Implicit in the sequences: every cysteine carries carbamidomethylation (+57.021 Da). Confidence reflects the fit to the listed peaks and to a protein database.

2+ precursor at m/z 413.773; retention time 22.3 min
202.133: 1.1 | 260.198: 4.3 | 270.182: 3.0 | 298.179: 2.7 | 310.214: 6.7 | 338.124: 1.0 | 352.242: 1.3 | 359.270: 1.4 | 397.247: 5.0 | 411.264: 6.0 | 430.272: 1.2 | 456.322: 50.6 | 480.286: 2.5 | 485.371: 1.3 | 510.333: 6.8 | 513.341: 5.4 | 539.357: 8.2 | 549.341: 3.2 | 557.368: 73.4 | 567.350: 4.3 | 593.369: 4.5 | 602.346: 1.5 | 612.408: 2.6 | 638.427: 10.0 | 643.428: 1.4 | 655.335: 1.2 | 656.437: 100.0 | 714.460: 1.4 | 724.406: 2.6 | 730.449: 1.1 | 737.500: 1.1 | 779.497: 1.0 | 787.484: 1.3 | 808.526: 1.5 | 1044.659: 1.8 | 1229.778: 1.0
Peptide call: GLVTPVLK
Probability correct: 0.99
Chemical formula: C39H71N9O10
Monoisotopic mass: 825.5324 Da
Cleavages seen: 5 of 7
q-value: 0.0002
Measured neutral mass: 825.531 Da
Order taken from the database: G1-L2, L7-K8
Marked peaks: y2 at 260.198, b3 at 270.182, int(VTP) at 298.179, int(PVL) at 310.214, y3 at 359.270, int(VTPV) at 397.247, int(LVTP) at 411.264, y4 at 456.322, y5-18 at 539.357, b6-18 at 549.341, y5 at 557.368, b6 at 567.350, y6-18 at 638.427, y6 at 656.437

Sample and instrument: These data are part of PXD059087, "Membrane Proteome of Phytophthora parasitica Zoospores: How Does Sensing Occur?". Derived from Phytophthora nicotianae. The sample: material: zoospore flagella membrane fraction; time: zoospore stage; medium: V8 liquid medium, then 2% water agar for 7 days, zoospores released in water; extract: membrane-enriched (Mem-PER), SDS-PAGE gel band in-gel tryptic digest. The digest was prepared with trypsin. The mass spectrometer used for acquisition was timsTOF Pro.